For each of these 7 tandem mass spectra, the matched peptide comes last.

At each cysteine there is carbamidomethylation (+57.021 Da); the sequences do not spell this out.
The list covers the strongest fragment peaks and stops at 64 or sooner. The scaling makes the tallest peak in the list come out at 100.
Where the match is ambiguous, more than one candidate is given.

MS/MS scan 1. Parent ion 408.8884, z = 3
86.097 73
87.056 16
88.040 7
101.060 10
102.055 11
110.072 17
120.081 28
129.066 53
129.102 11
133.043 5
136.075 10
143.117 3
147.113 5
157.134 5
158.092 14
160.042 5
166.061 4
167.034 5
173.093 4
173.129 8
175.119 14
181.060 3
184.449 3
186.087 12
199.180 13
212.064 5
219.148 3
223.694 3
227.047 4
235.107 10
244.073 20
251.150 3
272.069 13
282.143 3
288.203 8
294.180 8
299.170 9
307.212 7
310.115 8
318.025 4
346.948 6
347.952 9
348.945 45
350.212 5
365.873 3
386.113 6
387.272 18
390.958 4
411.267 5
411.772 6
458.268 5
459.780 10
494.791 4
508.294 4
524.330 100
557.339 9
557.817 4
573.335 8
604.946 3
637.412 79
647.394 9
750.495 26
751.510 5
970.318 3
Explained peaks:
ion	m/z
y1	175.119
y2	288.203
y3	387.272
y4	524.330
y5	637.412
y6	750.495
y7 2+	411.267
y9 3+	365.873
y1-NH3	158.092
y8-NH3 2+	459.780
b2-H2O	272.069
b3-H2O	386.113
a1	102.055
internal NA	186.087
internal IH	251.150
internal NAI	299.170
imm(L/I)	86.097
imm(N)	87.056
imm(H)	110.072
imm(C(cam))	133.043
Call: ECNAIIHVLR
Estimated confidence: firm, 99%
Monoisotopic mass: 1223.6445 Da
Mass error: -0.9 ppm
Cleavages seen: 8 of 9
Neutral mass: 1223.643 Da

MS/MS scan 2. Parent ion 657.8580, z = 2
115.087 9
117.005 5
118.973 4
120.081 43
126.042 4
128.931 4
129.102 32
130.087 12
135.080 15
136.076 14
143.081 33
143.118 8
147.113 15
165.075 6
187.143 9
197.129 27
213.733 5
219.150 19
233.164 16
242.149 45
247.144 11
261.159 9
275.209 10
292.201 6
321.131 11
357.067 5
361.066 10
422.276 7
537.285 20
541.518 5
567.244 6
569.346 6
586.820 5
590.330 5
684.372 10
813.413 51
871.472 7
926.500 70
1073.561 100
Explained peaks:
ion	m/z
y1	147.113
y2	275.209
y3	422.276
y4	569.346
y5	684.372
y6	813.413
y7	926.500
y8	1073.561
y8 2+	537.285
y9 2+	586.820
b2	143.081
b3	242.149
y1-H2O	129.102
y1-NH3	130.087
a2	115.087
internal VF-CO	219.150
internal FL-CO	233.164
internal VF	247.144
internal FL	261.159
imm(F)	120.081
Call: AAVFLEDFFKK
Estimated confidence: firm, 99%
Monoisotopic mass: 1313.7020 Da
Mass error: -0.4 ppm
Cleavages seen: 9 of 10
Neutral mass: 1313.701 Da

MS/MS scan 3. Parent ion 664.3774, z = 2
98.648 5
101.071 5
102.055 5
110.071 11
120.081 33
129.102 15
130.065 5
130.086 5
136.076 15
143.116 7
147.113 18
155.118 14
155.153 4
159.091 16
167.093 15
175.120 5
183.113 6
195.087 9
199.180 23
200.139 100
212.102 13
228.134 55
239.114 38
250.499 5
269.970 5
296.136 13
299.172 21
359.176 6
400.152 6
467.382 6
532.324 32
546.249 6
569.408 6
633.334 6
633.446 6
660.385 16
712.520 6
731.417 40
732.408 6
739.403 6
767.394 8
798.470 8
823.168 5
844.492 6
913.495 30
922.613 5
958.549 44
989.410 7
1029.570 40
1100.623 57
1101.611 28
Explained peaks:
ion	m/z
y1	175.120
y4	532.324
y5	660.385
y6	731.417
y7	844.492
y8	958.549
y9	1029.570
y10	1100.623
b2	228.134
b3	299.172
a2	200.139
imm(Q)	101.071
imm(F)	120.081
Call: NIAANLAQPIFR
Estimated confidence: firm, 99%
Monoisotopic mass: 1326.7408 Da
Mass error: -0.4 ppm
Cleavages seen: 8 of 11
Neutral mass: 1326.740 Da

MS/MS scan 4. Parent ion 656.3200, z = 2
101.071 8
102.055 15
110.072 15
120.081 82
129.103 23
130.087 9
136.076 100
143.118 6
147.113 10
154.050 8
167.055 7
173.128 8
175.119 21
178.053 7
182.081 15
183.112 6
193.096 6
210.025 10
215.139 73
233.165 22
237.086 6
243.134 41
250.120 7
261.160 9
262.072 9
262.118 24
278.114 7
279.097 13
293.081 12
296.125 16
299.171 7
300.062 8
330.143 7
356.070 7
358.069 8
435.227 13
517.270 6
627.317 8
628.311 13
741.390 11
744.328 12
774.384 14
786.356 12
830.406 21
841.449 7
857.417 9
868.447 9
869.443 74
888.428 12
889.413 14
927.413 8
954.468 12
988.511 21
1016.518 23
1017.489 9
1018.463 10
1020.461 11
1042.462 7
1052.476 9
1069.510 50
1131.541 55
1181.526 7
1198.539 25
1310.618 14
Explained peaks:
ion	m/z
y1	182.081
y2	296.125
y7	954.468
y8	1069.510
y9	1198.539
b2	243.134
b5	628.311
b6	741.390
b7	869.443
b7 2+	435.227
b8	1016.518
y2-H2O	278.114
y2-NH3	279.097
y8-NH3	1052.476
y9-NH3	1181.526
a2	215.139
a7	841.449
internal FN	262.118
imm(Q)	101.071
imm(E)	102.055
imm(F)	120.081
imm(Y)	136.076
Call: IEDNRLQFNY
Estimated confidence: firm, 99%
Monoisotopic mass: 1310.6255 Da
Mass error: -0.1 ppm
Cleavages seen: 8 of 9
Neutral mass: 1310.625 Da

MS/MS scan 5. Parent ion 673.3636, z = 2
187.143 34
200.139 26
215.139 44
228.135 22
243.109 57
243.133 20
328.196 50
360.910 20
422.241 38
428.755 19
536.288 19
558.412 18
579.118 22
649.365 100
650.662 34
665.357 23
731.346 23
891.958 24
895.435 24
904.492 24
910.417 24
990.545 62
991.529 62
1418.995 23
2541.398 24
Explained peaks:
ion	m/z
y3	422.241
y4	536.288
y5	649.365
y8	990.545
b3	243.109
Call: GANINNILNFQK
Estimated confidence: good, 90%
Monoisotopic mass: 1344.7150 Da
Mass error: -1.7 ppm
Cleavages seen: 5 of 11
Neutral mass: 1344.713 Da

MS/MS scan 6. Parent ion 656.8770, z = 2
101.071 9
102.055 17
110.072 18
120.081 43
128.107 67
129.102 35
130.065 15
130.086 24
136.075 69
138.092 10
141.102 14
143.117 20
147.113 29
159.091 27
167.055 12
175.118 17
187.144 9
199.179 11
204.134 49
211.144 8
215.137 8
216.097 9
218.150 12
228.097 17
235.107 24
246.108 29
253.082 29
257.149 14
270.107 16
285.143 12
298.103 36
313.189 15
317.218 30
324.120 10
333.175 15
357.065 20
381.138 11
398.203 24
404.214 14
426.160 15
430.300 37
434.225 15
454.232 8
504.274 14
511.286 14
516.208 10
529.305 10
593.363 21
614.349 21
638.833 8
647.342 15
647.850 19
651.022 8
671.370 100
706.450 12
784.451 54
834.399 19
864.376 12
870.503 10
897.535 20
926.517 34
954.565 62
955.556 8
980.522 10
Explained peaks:
ion	m/z
y1	147.113
y2	218.150
y3	333.175
y4	404.214
y6	614.349
y7	671.370
y8	784.451
y9	897.535
y10	954.565
b3	246.108
b6	529.305
y1-H2O	129.102
y1-NH3	130.086
b3-H2O	228.097
b5-H2O	398.203
b6-H2O	511.286
Call: SGTIGLIGPLADAK
Estimated confidence: firm, 99%
Monoisotopic mass: 1311.7398 Da
Mass error: -0.3 ppm
Cleavages seen: 10 of 13
Neutral mass: 1311.739 Da

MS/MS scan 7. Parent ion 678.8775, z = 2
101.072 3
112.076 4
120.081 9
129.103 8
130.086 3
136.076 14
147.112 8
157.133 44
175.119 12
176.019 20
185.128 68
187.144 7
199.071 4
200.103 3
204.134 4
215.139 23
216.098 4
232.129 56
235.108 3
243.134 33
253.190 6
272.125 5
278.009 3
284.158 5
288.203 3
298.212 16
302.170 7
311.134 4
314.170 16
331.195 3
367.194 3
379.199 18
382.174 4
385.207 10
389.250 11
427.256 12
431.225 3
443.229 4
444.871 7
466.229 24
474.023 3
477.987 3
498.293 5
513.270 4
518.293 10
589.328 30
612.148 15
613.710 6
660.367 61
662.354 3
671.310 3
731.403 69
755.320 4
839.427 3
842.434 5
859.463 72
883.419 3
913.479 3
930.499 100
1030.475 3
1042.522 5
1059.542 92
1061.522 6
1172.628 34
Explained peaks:
ion	m/z
y1	175.119
y2	288.203
y3	389.250
y4	518.293
y5	589.328
y6	660.367
y7	731.403
y8	859.463
y9	930.499
y10	1059.542
y11	1172.628
b2	185.128
b3	298.212
b4	427.256
b5	498.293
y8-NH3	842.434
y9-NH3	913.479
y10-NH3	1042.522
a2	157.133
internal TI-CO	187.144
internal AQ	200.103
internal TI	215.139
internal IE	243.134
internal AAE	272.125
internal IEA	314.170
imm(Q)	101.072
Call: AIIEAQAAAETIR
Estimated confidence: firm, 99%
Monoisotopic mass: 1355.7409 Da
Mass error: -0.3 ppm
Cleavages seen: 11 of 12
Neutral mass: 1355.740 Da

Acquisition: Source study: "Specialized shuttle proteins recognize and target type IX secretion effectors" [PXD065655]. Sample source (organism): Flavobacterium johnsoniae. Digestion: trypsin. The mass spectrometer was Q Exactive Plus. Multiply charged fragments may be listed at their singly charged m/z, since the data were charge-deconvoluted.